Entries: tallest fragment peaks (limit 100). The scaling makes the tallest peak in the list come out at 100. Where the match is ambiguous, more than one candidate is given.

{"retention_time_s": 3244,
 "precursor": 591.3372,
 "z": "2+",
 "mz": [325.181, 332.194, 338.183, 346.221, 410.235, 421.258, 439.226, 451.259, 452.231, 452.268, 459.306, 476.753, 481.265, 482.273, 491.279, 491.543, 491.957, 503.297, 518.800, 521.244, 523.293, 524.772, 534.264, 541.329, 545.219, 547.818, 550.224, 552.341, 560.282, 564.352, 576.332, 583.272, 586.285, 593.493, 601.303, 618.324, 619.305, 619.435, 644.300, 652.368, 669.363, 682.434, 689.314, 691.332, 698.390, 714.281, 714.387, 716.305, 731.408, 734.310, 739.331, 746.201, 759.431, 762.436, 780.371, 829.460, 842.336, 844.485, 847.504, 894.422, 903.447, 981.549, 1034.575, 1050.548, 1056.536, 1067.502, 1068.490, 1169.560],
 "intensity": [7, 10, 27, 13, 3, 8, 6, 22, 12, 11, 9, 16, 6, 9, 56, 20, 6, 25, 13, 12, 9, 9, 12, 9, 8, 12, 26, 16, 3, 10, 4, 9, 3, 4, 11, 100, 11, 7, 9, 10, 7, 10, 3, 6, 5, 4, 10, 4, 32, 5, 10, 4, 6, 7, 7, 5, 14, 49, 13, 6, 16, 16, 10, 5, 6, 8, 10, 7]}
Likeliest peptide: SIHLLN(+0.98)GLGTR
Estimated confidence: probable, 95%
Modified residues: deamidation on N6; Elemental formula: C51H88N16O16; Monoisotopic mass: 1180.6564 Da; Precursor mass error: +2.9 ppm; Intensity explained: 44%; Bond coverage: 6 of 10; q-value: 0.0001; Neutral mass: 1180.660 Da; Stretches of unproven order: G7-R11
Peak annotations: 338.183 -> b(3); 451.259 -> b(4); 482.273 -> y(9)-H2O++; 491.279 -> y(9)++; 503.297 -> y(5); 547.818 -> y(10)++; 564.352 -> b(5); 601.303 -> y(6)-NH3; 618.324 -> y(6); 714.387 -> y(7)-NH3; 731.408 -> y(7); 844.485 -> y(8); 981.549 -> y(9)

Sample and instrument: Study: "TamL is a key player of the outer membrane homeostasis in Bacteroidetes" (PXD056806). organism=Flavobacterium johnsoniae. Recorded for this sample: medium: CYE medium. Digestion enzyme: trypsin. Instrument | timsTOF Pro.